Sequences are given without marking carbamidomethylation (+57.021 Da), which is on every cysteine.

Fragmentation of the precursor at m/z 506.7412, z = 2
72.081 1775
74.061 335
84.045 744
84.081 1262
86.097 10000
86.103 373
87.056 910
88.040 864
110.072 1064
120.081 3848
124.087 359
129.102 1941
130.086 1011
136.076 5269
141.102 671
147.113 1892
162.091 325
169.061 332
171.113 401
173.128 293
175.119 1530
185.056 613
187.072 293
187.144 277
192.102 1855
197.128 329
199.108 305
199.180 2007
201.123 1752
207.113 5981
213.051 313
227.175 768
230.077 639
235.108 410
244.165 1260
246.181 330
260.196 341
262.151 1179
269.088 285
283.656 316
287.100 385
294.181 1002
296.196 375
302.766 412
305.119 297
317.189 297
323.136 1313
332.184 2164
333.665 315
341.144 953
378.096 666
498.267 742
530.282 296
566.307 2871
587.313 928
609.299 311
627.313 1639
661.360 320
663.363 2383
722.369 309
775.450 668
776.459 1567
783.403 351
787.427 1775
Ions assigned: 147.113: y1 +K, 294.181: y2 +F, 498.267: y4 +GF, 627.313: y5 +E, 783.403: y7 +GV, 230.077: b2 +DN, 287.100: b3 +G, 129.102: y1-H2O, 130.086: y1-NH3, 609.299: y5-H2O, 213.051: b2-NH3, 269.088: b3-H2O, 88.040: a1, 72.081: immonium V, 84.045: immonium E-H2O, 84.081: immonium K-NH3, 87.056: immonium N, 120.081: immonium F
Putative peptide: DNGVEGFFK
Probability correct: 99%
Modified residues: none
Chemical formula: C46H65N11O15
Precursor mass error: +1.7 ppm
Matched intensity: 26%
Bonds covered: 6 of 8
Source protein: Intermembrane lipid transfer protein Vps13 (Vps13, A1Z713)
Protein positions: 3119-3127
Precursor neutral mass: 1011.468 Da
Order not fixed by the main ion series: D1-N2, G6-F7

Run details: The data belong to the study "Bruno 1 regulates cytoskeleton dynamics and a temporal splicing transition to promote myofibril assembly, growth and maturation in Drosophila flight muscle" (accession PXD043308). Sample from Drosophila melanogaster. The peptides come from proteins digested with trypsin. The fragmentation method was HCD, and the measurements were made on Q Exactive HF.